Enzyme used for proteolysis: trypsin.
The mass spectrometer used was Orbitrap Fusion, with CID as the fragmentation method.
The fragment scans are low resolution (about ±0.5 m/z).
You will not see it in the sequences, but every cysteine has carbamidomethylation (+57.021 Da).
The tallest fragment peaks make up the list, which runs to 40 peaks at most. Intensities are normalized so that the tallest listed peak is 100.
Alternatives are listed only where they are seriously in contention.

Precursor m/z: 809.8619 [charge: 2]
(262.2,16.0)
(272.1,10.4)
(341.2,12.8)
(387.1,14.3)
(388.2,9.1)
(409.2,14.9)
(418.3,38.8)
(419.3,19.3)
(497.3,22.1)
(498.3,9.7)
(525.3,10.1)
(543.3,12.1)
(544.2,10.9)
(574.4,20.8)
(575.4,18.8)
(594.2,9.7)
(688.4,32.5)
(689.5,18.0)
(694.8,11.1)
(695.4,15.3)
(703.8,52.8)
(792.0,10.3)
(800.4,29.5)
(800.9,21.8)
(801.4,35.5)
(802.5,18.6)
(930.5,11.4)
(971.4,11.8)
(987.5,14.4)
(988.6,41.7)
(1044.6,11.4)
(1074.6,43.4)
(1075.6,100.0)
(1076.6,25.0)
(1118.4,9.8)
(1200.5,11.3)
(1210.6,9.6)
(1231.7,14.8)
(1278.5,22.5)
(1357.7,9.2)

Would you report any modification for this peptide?
Yes. Reportable: oxidation on M6.

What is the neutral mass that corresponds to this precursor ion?
It comes to 1617.709 Da, via (m/z − 1.00728) × 2.

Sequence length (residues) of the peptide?
Its length is 13 residues.

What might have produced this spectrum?
VIQCFM(ox)ETGQFDK (prob. 0.99)

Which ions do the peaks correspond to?
* 262.2 = y2
* 341.2 = b3
* 409.2 = y3
* 594.2 = y5
* 694.8 = y11-H2O(2+)
* 695.4 = y6
* 703.8 = y11(2+)
* 800.9 = p-H2O(2+)
* 971.4 = y8
* 1118.4 = y9
* 1210.6 = b10
* 1278.5 = y10
* 1357.7 = b11